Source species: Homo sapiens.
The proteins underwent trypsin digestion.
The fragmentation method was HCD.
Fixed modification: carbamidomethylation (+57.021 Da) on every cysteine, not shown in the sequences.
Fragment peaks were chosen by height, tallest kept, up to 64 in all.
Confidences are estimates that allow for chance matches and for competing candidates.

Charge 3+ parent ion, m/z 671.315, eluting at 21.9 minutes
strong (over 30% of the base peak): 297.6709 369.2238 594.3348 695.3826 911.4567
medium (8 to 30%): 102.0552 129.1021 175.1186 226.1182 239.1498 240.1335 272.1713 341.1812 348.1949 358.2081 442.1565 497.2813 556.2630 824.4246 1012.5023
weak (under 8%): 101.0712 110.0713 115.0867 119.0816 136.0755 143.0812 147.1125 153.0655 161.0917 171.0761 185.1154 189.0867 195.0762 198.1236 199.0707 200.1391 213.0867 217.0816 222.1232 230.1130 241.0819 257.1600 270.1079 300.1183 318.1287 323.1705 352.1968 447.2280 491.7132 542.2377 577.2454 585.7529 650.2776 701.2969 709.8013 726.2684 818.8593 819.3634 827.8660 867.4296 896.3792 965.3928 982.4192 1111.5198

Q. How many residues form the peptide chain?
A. It contains 20 residues.

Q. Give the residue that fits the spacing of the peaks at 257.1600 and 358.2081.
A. The gap comes to 101.0481. The residue that fits is threonine (T), residue mass 101.0477.

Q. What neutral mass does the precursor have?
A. Mass (neutral) 2010.923 Da, computed as (m/z − 1.00728) × 3.

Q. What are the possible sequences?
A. {"QKTPGN(+0.98)GDGGSTSETPQPPR": "high"}

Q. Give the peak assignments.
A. 594.33 (y5), 369.22 (y3), 695.38 (y6), 297.67 (y5(2+)), 911.46 (y8), 824.42 (y7), 240.13 (b2-17), 358.21 (b3), 226.12 (internal PQ), 102.06 (imm(E)), 175.12 (y1), 239.15 (b2-18), 341.18 (b3-17), 1012.50 (y9), 442.16 (internal PGN(+0.98)GD), 348.19 (y6(2+)), 497.28 (y4), 272.17 (y2), 352.20 (y3-17), 101.07 (a1), 171.08 (internal ST-18), 257.16 (b2), 217.08 (internal SE), 189.09 (internal ST), 491.71 (b11-18(2+)), 199.07 (internal SE-18), 819.36 (y17-18(2+) M+1), 542.24 (b12-18(2+)), 701.30 (b15-17(2+)), 270.11 (internal PGN(+0.98)), 318.13 (internal TSE), 323.17 (internal PQP), 827.87 (y17(2+)), 982.42 (b11-18), 447.23 (y8-18(2+)), 709.80 (b15(2+)), 818.86 (y17-18(2+)), 300.12 (internal TSE-18), 650.28 (b14-18(2+)), 161.09 (internal ST-28), 585.75 (b13-18(2+)), 198.12 (internal PQ-28), 896.38 (b10-17), 185.12 (y3(2+))

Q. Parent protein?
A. Mortality factor 4-like protein 1 (MORF4L1, Q9UBU8), residues 154 to 173.